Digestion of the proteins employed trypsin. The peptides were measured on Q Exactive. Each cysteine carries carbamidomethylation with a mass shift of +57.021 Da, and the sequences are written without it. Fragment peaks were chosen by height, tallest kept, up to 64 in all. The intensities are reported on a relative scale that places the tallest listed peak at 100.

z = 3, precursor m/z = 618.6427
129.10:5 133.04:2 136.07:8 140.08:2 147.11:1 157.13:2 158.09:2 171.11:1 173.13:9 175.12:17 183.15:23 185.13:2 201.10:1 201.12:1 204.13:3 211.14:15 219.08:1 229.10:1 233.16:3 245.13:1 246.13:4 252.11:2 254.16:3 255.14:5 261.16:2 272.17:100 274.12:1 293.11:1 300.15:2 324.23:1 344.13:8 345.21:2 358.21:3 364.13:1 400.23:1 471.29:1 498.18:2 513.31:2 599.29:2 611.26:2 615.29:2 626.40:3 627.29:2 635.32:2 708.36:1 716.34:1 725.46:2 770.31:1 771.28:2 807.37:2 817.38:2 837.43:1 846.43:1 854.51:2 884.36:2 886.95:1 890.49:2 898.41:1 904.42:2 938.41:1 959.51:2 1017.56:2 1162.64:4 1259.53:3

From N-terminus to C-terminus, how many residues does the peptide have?
Peptide length = 16 residues.

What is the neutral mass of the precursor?
Mass (neutral) 1852.906 Da, computed as (m/z − 1.00728) × 3.

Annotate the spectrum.
175.12 y1, 272.17 y2, 615.29 y5, 716.34 y6, 817.38 y7, 904.42 y8, 211.14 b2, 324.23 b3, 471.29 b4, 158.09 y1-NH3, 254.16 y2-H2O, 255.14 y2-NH3, 183.15 a2, 201.10 internal PM-CO, 229.10 internal PM, 233.16 internal IF-CO, 252.11 internal NH, 261.16 internal IF, 300.15 internal TTP, 344.13 internal PMD, 358.21 internal PIF

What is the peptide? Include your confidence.
1. LPIFLDNHSTTPMDPR: confident, 99%

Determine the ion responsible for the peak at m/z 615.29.
m/z: 615.29 | Ion: y5 | Description: the last 5 residues (PMDPR), charge 1+

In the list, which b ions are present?
b2, b3 and b4.

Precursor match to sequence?
The computed m/z is 618.6453; the error is therefore -4.3 ppm.

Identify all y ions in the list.
y1, y2, y5, y6, y7 and y8.